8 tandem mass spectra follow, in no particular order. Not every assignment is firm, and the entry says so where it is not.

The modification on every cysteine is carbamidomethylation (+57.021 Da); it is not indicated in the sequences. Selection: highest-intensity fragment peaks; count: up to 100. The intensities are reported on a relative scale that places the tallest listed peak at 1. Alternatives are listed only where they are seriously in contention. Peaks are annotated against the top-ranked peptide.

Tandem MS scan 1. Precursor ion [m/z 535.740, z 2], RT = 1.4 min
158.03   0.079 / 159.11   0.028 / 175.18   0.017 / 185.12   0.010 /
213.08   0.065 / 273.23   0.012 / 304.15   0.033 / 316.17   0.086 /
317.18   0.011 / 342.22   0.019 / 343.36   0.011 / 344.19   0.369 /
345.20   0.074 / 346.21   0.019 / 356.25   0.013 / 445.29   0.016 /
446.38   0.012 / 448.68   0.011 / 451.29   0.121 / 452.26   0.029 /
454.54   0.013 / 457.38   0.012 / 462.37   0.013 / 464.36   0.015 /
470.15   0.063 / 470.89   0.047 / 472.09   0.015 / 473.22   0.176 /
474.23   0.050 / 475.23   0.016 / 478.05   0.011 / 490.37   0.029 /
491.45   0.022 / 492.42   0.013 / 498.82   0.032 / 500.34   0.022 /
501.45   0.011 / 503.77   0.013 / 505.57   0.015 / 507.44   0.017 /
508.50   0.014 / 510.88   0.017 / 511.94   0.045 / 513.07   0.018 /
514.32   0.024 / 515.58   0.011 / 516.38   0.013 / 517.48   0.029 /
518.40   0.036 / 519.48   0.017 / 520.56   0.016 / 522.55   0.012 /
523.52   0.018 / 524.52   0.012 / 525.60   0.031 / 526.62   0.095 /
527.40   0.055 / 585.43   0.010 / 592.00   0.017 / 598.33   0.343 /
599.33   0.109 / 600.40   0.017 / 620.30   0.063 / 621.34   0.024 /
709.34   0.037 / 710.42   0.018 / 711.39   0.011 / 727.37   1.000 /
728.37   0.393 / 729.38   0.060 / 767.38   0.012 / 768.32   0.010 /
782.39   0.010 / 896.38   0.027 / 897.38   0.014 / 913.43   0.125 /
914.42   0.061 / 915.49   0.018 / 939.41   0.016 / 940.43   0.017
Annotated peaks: 304.15 is y2; 451.29 is y3; 598.33 is y4; 727.37 is y5; 913.43 is y6; 344.19 is b2; 473.22 is b3; 620.30 is b4; 709.34 is y5-H2O; 316.17 is a2; 526.62 is precursor-H2O++; 452.26 is y3 iso1; 474.23 is b3 iso1; 599.33 is y4 iso1; 621.34 is b4 iso1; 710.42 is y5-H2O iso1; 728.37 is y5 iso1; 914.42 is y6 iso1
Best hit: [+26.0157]-MWEFFER
How sure: 85%
Order not fixed by the main ion series: E6-R7

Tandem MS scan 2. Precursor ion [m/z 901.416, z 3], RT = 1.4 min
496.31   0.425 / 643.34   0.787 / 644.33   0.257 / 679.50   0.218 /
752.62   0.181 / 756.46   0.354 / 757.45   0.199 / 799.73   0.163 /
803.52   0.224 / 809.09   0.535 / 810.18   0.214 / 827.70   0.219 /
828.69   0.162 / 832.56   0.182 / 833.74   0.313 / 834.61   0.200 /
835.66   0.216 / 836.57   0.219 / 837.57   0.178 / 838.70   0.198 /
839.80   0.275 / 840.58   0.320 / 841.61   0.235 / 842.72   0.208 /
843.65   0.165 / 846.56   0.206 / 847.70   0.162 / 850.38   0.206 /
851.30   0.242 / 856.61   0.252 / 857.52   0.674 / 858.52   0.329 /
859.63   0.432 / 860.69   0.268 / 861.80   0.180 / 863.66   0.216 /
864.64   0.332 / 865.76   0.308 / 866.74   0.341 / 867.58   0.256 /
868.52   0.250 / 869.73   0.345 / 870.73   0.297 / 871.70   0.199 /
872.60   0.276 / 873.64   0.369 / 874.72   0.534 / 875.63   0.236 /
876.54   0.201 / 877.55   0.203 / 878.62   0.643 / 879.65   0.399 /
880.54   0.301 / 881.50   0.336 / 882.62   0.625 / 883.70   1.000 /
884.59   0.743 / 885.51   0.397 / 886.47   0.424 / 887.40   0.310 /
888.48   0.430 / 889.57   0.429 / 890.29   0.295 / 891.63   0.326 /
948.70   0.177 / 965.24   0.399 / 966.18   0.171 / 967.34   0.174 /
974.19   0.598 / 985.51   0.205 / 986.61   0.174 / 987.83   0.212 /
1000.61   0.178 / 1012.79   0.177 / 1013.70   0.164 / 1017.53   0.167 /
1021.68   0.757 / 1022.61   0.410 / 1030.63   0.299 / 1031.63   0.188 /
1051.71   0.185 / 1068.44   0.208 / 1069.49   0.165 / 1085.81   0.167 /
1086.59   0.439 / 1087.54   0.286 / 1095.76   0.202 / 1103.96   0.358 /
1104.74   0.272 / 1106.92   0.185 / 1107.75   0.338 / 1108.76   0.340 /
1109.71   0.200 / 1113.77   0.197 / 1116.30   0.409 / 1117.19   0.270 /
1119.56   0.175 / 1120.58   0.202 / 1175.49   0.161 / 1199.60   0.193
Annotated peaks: 496.31 is y4; 643.34 is y5; 756.46 is y6; 857.52 is y7; 985.51 is y8; 1086.59 is y9; 1199.60 is y10; 1116.30 is y20++; 1017.53 is b10; 1175.49 is b12; 752.62 is b15++; 809.09 is b16++; 859.63 is b17++; 974.19 is b19++; 1030.63 is b20++; 1103.96 is b21++; 644.33 is y5 iso1; 757.45 is y6 iso1; 858.52 is y7 iso1
Best hit: DAN[+0.9840]GINSNETSASLQLTQTLFDM[+15.9949]SK
How sure: 60%
Other possibilities: DANGIN[+0.9840]SNETSASLQLTQTLFDM[+15.9949]SK (10%); DANGINSN[+0.9840]ETSASLQLTQTLFDM[+15.9949]SK (10%)
Positional isomers that this scan does not fully resolve.

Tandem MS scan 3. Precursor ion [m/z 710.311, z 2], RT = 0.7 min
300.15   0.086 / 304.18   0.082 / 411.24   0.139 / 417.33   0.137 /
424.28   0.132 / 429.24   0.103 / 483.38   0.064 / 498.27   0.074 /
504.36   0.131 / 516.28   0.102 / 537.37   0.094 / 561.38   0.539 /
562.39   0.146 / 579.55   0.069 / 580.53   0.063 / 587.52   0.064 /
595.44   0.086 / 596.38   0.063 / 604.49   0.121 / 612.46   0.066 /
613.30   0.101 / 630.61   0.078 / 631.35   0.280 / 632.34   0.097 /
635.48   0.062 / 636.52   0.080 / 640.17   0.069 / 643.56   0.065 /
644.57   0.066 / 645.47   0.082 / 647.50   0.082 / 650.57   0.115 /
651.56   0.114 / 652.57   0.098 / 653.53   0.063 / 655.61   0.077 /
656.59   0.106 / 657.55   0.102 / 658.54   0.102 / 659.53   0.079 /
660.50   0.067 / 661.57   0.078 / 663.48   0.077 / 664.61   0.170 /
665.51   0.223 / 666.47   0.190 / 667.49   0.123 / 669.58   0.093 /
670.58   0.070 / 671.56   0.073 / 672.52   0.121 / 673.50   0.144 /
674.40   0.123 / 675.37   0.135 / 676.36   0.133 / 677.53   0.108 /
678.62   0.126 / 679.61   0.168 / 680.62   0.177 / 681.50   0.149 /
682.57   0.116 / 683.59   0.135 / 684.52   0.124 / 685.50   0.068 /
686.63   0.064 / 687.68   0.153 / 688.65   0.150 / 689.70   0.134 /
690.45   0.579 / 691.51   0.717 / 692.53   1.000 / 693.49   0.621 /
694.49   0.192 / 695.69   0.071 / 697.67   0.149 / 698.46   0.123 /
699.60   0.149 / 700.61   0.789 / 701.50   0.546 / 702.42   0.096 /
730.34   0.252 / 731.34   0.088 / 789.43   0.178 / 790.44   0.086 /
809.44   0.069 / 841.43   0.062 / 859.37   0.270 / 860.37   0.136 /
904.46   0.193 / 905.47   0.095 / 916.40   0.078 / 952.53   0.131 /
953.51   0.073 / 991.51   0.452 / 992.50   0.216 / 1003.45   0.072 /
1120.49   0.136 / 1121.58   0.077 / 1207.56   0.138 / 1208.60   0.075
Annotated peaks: 304.18 is y2; 417.33 is y3; 504.36 is y4; 561.38 is y5; 690.45 is y6; 789.43 is y7; 904.46 is y8; 991.51 is y9; 1120.49 is y10; 1207.56 is y11; 604.49 is y11++; 300.15 is b3; 429.24 is b4; 516.28 is b5; 631.35 is b6; 730.34 is b7; 859.37 is b8; 916.40 is b9; 1003.45 is b10; 411.24 is b4-H2O; 498.27 is b5-H2O; 613.30 is b6-H2O; 841.43 is b8-H2O; 562.39 is y5 iso1; 632.34 is b6 iso1; 731.34 is b7 iso1; 790.44 is y7 iso1; 860.37 is b8 iso1; 905.47 is y8 iso1; 992.50 is y9 iso1; 1121.58 is y10 iso1; 1208.60 is y11 iso1
Best hit: [+26.0157]-DASESDVEGSLER
How sure: 85%
Order not fixed by the main ion series: D1-A2, E12-R13

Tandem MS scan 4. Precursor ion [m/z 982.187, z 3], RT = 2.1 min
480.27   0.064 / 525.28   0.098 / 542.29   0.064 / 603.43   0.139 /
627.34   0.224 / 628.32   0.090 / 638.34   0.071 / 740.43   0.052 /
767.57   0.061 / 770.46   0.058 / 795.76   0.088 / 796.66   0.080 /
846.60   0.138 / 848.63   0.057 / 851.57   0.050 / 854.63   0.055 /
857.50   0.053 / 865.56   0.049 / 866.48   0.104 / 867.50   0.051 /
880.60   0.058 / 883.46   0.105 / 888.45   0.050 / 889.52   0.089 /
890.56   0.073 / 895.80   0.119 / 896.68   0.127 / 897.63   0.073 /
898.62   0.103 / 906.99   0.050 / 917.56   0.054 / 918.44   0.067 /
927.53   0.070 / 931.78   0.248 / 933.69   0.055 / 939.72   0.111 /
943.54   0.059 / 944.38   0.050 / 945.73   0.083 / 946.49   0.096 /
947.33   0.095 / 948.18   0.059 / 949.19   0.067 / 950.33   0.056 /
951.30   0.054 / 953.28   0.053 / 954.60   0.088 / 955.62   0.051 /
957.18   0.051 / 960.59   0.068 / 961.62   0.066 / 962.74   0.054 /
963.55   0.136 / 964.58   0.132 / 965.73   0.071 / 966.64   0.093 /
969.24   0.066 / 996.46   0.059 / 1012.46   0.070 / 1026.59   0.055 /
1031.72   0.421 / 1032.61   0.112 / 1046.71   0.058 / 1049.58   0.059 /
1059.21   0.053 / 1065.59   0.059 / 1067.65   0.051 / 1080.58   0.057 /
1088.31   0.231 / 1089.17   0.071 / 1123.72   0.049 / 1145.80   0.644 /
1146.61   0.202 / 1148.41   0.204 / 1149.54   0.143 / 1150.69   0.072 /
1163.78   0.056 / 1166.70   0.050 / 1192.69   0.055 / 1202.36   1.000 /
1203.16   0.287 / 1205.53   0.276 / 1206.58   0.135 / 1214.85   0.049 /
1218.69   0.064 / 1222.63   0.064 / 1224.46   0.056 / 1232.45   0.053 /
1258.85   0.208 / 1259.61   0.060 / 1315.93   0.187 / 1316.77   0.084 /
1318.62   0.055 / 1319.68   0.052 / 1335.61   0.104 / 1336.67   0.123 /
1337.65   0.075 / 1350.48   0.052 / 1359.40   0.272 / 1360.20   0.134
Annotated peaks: 480.27 is y4; 866.48 is y7; 1205.53 is y10; 603.43 is y10++; 1318.62 is y11; 846.60 is y15++; 931.78 is y17++; 1031.72 is y19++; 1088.31 is y20++; 1145.80 is y21++; 1202.36 is y22++; 1258.85 is y23++; 1315.93 is y24++; 1359.40 is y25++; 939.72 is y26+++; 542.29 is b6; 883.46 is b9; 996.46 is b10; 1065.59 is b11-H2O; 525.28 is b6-NH3 or y14-H2O+++; 627.34 is a7 or b13++; 795.76 is y14++ or y22-H2O+++; 867.50 is y7 iso1; 1206.58 is y10 iso1; 1319.68 is y11 iso1
Best hit: AGVSNLLDILSAVTGQSIPELEKQ[+0.9840]FEGK
How sure: 90%
Chemical formula: C130H214N32O45 | Order not fixed by the main ion series: A1-G2, A12-V13, T14-S17, P19-L21, E22-Q24, F25-K28

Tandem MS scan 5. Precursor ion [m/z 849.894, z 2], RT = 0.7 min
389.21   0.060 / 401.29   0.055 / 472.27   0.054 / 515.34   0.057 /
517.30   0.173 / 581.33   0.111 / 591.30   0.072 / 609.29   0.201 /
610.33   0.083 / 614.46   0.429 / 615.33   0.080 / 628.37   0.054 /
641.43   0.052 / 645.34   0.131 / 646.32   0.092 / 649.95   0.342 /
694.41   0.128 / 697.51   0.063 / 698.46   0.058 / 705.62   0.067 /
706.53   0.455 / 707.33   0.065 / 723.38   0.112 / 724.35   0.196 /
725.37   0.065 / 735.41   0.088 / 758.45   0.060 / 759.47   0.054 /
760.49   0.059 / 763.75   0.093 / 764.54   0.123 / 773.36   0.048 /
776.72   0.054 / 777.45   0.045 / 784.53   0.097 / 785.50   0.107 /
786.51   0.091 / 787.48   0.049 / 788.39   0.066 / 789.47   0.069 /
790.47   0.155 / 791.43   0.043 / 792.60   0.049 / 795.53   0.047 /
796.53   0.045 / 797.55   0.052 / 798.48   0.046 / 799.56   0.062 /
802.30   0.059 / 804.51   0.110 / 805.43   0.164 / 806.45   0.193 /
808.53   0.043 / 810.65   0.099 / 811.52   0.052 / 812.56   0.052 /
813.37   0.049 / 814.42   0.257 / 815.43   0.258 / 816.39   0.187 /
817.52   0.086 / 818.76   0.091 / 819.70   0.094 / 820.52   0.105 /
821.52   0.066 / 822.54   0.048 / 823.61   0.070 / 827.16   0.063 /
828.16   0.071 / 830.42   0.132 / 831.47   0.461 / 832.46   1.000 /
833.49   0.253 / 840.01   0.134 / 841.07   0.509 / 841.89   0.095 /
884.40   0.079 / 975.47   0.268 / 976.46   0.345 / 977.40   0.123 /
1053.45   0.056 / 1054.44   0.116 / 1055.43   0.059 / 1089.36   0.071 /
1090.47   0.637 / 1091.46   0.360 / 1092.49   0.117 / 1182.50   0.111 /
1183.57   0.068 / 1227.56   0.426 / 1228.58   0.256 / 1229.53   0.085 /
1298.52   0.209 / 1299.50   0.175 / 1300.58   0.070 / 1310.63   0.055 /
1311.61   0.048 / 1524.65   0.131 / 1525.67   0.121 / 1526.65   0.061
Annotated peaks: 389.21 is y3; 517.30 is y4; 645.34 is y5; 758.45 is y6; 815.43 is y7; 975.47 is y8; 1090.47 is y9; 1227.56 is y10; 614.46 is y10++; 1298.52 is y11; 649.95 is y11++; 706.53 is y12++; 814.42 is y14++; 401.29 is b4; 472.27 is b5; 609.29 is b6; 724.35 is b7; 884.40 is b8; 1054.44 is b10; 1182.50 is b11; 1310.63 is b12; 1524.65 is b14; 628.37 is y5-NH3; 591.30 is b6-H2O; 581.33 is a6; 841.07 is precursor-H2O++; 610.33 is b6 iso1; 725.37 is b7 iso1; 1055.43 is b10 iso1; 1091.46 is y9 iso1; 1183.57 is b11 iso1; 1228.58 is y10 iso1; 1299.50 is y11 iso1; 1311.61 is b12 iso1; 1525.67 is b14 iso1
Best hit: ATDIAHN[+0.9840]CGLQQVDR
How sure: 98%
Chemical formula: C68H111N23O26S | Order not fixed by the main ion series: T2-D3, V13-D14

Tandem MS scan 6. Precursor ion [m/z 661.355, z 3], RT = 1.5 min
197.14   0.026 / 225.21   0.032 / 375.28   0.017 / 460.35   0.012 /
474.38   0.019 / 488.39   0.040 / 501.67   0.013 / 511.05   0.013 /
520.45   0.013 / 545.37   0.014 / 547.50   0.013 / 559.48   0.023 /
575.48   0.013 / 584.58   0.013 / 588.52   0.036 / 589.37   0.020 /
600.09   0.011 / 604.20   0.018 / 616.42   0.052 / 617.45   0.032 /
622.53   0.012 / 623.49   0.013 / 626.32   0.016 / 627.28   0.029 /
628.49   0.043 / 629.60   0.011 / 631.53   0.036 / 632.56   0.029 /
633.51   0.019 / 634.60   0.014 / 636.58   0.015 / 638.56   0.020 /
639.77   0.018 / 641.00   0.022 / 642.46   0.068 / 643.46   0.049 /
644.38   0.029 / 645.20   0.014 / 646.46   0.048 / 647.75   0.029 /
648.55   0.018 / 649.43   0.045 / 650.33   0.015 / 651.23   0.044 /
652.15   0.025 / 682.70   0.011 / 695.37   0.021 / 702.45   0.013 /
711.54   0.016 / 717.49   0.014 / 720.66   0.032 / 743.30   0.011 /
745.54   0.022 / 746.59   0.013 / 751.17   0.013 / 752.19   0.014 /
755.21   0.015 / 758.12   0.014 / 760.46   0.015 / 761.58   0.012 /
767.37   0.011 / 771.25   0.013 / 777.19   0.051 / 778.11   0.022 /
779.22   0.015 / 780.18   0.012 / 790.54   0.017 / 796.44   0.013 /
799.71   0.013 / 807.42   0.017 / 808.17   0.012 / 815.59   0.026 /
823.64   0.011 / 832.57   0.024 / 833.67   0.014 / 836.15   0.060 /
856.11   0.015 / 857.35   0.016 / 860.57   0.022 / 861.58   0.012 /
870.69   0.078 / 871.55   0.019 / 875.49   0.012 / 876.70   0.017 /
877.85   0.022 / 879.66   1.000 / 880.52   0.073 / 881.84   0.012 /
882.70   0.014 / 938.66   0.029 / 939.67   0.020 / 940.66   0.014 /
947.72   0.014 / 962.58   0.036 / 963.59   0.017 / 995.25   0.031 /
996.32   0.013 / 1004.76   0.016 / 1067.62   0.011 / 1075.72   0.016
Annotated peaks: 815.59 is y7; 962.58 is y8; 836.15 is y15++; 879.66 is y16++; 225.21 is b2; 641.00 is b12++; 197.14 is a2; 963.59 is y8 iso1
Best hit: [+26.0157]-VVSGGTENHLFLLDLVDK
How sure: 85%
Order not fixed by the main ion series: V1-V2, G4-L10, L13-K18

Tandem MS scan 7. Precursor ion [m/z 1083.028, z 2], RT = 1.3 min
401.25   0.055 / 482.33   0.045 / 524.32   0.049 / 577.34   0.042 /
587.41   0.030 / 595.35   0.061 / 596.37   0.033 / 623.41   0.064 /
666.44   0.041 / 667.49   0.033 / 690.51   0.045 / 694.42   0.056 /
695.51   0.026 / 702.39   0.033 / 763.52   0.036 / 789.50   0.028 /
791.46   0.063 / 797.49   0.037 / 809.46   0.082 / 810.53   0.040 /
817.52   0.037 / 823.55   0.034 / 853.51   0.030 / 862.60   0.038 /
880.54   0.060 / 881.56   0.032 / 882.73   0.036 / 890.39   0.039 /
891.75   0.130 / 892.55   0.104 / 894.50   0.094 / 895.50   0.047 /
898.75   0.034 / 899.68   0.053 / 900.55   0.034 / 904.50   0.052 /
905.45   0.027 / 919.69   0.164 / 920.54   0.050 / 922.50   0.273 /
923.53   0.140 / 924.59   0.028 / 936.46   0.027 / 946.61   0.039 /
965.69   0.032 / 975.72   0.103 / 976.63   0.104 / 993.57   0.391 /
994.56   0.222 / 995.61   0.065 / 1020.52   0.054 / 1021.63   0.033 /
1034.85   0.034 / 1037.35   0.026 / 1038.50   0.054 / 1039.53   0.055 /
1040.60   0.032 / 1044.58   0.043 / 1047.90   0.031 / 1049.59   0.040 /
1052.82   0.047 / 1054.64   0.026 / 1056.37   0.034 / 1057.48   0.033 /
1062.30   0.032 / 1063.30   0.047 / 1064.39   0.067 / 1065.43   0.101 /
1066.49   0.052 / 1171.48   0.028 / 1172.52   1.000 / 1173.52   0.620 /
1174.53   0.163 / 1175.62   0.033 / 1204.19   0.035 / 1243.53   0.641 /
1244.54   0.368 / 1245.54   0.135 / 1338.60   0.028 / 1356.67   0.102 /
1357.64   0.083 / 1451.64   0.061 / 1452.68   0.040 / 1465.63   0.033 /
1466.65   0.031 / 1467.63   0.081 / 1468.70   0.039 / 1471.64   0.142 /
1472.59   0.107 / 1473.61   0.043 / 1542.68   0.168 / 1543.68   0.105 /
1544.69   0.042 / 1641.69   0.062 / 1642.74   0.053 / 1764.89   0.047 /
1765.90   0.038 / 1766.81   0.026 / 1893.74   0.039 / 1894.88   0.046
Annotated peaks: 401.25 is y3; 587.41 is y5; 702.39 is y6; 1172.52 is y10; 1243.53 is y11; 1356.67 is y12; 1471.64 is y13; 1542.68 is y14; 1641.69 is y15; 919.69 is y17++; 524.32 is b5; 623.41 is b6; 694.42 is b7; 809.46 is b8; 922.50 is b9; 993.57 is b10; 1764.89 is b17; 482.33 is y4-H2O; 1338.60 is y12-H2O; 791.46 is b8-H2O; 904.50 is b9-H2O; 595.35 is a6; 666.44 is a7; 894.50 is a9; 695.51 is b7 iso1; 810.53 is b8 iso1; 905.45 is b9-H2O iso1; 923.53 is b9 iso1; 994.56 is b10 iso1; 1173.52 is y10 iso1; 1244.54 is y11 iso1; 1357.64 is y12 iso1; 1472.59 is y13 iso1; 1543.68 is y14 iso1; 1642.74 is y15 iso1; 1765.90 is b17 iso1
Best hit: VDLPVVADIAPEQ[+0.9840]DDSVEPR
How sure: 95%
Chemical formula: C93H149N23O36 | Order not fixed by the main ion series: V1-L3, P4-V5, P11-D14, S16-V17, E18-R20

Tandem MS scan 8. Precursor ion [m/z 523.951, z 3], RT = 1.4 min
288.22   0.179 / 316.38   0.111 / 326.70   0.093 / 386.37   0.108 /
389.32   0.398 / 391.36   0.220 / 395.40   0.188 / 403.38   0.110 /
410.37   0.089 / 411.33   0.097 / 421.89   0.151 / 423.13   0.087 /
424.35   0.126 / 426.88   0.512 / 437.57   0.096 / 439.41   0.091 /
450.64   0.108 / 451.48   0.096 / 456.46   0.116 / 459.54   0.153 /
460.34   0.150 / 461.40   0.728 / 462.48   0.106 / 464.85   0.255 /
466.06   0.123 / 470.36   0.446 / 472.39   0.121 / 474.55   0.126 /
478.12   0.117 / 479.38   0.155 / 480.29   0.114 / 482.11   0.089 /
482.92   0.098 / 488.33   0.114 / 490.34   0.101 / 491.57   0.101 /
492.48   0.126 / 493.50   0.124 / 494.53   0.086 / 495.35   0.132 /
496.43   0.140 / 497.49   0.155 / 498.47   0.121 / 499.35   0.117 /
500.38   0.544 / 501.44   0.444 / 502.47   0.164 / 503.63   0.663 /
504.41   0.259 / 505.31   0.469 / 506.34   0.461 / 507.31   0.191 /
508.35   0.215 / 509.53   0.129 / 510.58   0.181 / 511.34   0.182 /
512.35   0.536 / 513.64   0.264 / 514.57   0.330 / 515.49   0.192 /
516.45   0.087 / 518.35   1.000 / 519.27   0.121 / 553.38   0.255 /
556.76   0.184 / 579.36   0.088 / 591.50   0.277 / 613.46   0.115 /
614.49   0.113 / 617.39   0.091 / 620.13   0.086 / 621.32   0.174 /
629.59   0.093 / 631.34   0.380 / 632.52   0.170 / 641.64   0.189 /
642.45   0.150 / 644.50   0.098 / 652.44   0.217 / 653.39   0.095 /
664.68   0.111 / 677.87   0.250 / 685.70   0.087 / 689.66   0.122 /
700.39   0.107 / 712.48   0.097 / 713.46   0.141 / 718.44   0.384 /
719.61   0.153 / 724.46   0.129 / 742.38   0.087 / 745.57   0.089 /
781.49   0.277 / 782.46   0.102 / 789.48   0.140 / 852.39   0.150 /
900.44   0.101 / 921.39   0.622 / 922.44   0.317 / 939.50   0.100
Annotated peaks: 288.22 is y2; 389.32 is y3; 518.35 is y4; 631.34 is y5; 718.44 is y6; 789.48 is y7; 395.40 is y7++; 424.35 is b4; 553.38 is b5; 652.44 is b6; 781.49 is b7; 391.36 is b7++; 426.88 is b8++; 939.50 is b9; 470.36 is b9++; 591.50 is b11++; 613.46 is y5-H2O; 461.40 is b9-H2O++; 500.38 is y4-H2O or y9-H2O++; 519.27 is y4 iso1; 632.52 is y5 iso1; 653.39 is b6 iso1; 719.61 is y6 iso1; 782.46 is b7 iso1
Best hit: [+26.0157]-LGVQEVEASIETLR
How sure: 85%
Order not fixed by the main ion series: L1-Q4, L13-R14

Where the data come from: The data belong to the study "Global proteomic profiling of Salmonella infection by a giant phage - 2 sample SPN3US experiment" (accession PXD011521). Enzyme: trypsin. Which instrument? LTQ Orbitrap Velos. Expect fragment mass errors of up to 0.5 m/z.